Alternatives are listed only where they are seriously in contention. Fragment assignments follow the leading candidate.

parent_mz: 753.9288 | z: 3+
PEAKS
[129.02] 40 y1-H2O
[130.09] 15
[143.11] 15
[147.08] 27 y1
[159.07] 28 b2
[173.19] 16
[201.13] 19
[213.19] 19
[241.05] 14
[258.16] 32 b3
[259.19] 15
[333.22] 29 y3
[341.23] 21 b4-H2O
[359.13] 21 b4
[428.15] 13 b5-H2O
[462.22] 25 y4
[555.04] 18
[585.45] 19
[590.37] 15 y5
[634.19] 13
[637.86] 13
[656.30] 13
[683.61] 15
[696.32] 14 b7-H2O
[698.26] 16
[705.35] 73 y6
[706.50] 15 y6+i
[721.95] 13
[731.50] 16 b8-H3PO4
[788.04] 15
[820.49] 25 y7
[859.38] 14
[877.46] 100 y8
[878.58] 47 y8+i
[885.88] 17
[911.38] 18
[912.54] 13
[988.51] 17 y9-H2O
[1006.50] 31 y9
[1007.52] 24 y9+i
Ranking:
1. TGVTSTS(ph)DS(ph)EEEGDDQEGEK: 25%
2. TGVTS(ph)TSDS(ph)EEEGDDQEGEK: 15%
3. TGVTS(ph)TS(ph)DSEEEGDDQEGEK: 10%
4. TGVTST(ph)SDS(ph)EEEGDDQEGEK: 10%
5. another sequence or form: 40%
These differ only in where the modification sits.
Neutral mass: 2258.765 Da

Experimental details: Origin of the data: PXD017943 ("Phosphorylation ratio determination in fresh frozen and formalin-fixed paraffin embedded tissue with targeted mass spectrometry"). Taxonomy: Homo sapiens. The sample: material: fresh frozen brain tissue; clinical group: normal brain. MS instrument: Orbitrap Fusion Lumos. Fragments were measured at unit resolution, so match them within 0.5 m/z.